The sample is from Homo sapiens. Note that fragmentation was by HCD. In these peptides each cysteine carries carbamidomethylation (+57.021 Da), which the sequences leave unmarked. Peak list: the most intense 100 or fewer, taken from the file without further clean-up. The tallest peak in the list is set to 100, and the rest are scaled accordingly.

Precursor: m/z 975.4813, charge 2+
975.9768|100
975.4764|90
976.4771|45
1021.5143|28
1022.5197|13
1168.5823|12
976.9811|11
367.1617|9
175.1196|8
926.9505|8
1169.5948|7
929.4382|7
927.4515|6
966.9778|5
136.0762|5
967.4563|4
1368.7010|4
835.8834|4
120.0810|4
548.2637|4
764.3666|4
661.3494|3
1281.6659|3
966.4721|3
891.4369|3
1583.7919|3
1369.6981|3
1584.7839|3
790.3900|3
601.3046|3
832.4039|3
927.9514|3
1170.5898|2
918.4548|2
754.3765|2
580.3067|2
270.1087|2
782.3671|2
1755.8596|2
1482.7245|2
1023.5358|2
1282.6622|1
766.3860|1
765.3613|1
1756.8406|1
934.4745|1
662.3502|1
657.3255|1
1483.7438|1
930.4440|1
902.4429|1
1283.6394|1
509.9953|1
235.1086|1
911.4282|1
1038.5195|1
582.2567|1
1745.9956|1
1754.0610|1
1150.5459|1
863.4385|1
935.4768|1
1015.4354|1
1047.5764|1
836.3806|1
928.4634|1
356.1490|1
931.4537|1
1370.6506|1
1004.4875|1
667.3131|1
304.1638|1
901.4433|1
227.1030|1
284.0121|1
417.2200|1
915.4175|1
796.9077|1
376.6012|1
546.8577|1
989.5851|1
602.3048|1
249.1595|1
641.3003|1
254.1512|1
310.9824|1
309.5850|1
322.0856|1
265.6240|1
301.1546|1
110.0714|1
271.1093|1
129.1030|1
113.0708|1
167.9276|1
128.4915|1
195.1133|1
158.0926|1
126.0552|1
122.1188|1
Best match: PPGDTNSLFPGTWYLER
Match probability: 99%
Mods: none
Molecular formula: C90H128N22O27
Calculated monoisotopic mass: 1948.9319 Da
Precursor error: +8.3 ppm
Interpreted peaks:
120.08  imm F
136.08  imm Y
158.09  y1-NH3
175.12  y1
195.11  b2
270.11  int PGD
271.11  int PGD M+1
304.16  y2
367.16  b4
580.31  y4
582.26  b6
754.38  a8
764.37  b8-H2O
766.39  y5
782.37  b8
901.44  a9
911.43  b9-H2O
926.95  y16^2
927.45  y16^2 M+1
927.95  y16^2 M+2
929.44  b9
930.44  b9 M+1
931.45  b9 M+2
966.47  prec-H2O^2
966.98  prec-H2O^2 M+1
975.48  prec^2
975.98  prec^2 M+1
976.48  prec^2 M+2
976.98  prec^2 M+3
1004.49  y8-NH3
1021.51  y8
1022.52  y8 M+1
1168.58  y9
1169.59  y9 M+1
1170.59  y9 M+2
1281.67  y10
1282.66  y10 M+1
1368.70  y11
1369.70  y11 M+1
1370.65  b13
1583.79  y13
1584.78  y13 M+1
1755.86  y15